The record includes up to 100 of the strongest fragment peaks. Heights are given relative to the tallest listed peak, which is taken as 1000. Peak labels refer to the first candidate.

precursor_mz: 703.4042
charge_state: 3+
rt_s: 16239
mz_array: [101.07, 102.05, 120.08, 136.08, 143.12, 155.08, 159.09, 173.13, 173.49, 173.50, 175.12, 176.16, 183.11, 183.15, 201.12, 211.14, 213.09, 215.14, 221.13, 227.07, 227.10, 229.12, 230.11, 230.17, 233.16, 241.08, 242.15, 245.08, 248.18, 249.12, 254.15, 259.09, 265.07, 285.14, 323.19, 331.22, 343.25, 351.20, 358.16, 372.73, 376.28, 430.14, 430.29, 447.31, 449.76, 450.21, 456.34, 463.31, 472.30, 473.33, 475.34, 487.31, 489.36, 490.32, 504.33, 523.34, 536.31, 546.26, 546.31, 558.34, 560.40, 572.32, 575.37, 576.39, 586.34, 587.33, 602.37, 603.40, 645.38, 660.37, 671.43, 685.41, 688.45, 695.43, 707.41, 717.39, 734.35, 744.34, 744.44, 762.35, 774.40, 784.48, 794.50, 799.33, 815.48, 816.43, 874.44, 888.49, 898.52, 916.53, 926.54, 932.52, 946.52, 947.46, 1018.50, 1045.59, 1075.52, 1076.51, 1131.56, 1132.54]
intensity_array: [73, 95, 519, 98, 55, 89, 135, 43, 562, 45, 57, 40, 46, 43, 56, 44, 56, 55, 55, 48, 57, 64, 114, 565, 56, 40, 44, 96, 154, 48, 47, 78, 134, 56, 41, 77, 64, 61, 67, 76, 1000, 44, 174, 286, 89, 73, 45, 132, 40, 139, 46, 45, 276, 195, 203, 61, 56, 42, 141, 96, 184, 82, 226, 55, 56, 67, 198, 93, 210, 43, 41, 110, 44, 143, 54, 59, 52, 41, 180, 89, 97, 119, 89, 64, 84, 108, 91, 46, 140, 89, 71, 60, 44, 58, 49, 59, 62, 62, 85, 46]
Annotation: 376.28 (y1 +K[TMT6plex]) | 504.33 (y2 +Q) | 575.37 (y3 +A) | 688.45 (y4 +L) | 932.52 (y6 +DE) | 331.22 (b1 +[TMT6plex]-T) | 546.31 (b3 +SQ) | 645.38 (b4 +V) | 744.44 (b5 +V) | 815.48 (b6 +A) | 916.53 (b7 +T) | 487.31 (y2-NH3) | 558.34 (y3-NH3) | 671.43 (y4-NH3) | 898.52 (b7-H2O) | 358.16 (LDE internal) | 101.07 (imm(Q)) | 102.05 (imm(E)) | 120.08 (imm(F)) | 230.17 (intact tag)
Proposed peptide: [TMT6plex]-TSQVVATFLDELAQK[TMT6plex]
Reliability: firm, 99%
Elemental formula: C89[13C]8H160N20[15N]2O29 | Calculated mass: 2107.1931 Da | Precursor mass error: -1.1 ppm | Share of listed intensity explained: 36% | Backbone bonds with an ion: 11 of 14 | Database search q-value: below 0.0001 | Observed mass: 2107.191 Da | Residues the ladder does not order: S2-Q3, F8-L9, D10-E11

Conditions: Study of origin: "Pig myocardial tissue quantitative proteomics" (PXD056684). Organism(s): Sus scrofa domesticus. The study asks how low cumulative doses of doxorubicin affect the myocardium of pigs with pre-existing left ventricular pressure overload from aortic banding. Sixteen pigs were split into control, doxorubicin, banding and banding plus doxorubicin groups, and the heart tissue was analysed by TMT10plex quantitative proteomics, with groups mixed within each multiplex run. Experimental condition: strain: Large White; material: myocardial tissue. Protease for the digest: trypsin. Setup: Orbitrap Fusion, HCD.